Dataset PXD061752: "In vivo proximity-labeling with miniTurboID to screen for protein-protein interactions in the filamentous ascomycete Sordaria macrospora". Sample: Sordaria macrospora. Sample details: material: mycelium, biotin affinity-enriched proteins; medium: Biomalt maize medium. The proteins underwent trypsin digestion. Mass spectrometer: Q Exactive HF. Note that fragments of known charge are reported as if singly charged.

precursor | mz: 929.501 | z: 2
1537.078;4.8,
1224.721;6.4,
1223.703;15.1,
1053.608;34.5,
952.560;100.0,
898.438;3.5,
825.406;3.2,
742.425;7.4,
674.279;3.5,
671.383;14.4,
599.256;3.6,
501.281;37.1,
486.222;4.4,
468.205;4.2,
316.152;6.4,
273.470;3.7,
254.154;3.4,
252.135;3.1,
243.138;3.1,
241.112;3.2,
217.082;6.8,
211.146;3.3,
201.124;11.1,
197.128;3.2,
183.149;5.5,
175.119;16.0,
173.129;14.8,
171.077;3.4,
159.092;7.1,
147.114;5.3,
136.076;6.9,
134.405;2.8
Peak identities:
mz,ion
952.560,y(10)
501.281,y(5)
1053.608,y(11)
175.119,y(1)
1223.703,y(13)
173.129,a(2)
671.383,y(7)
201.124,b(2)
742.425,y(8)
217.082,internal-DT
316.152,b(3)
183.149,internal-PL-CO
486.222,b(5)-H2O
674.279,b(7)-H2O
211.146,internal-PL
Proposed peptides: {"SLDTSMGLTPLAGLPGATR": "90%"}
PTMs: none; Calculated monoisotopic mass: 1856.9666 Da; Explained intensity: 80%; Bond coverage: 9 of 18; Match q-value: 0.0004; From protein: Probable acetate kinase (SMACR_04303, A0A8S8ZY34); Location: 254-272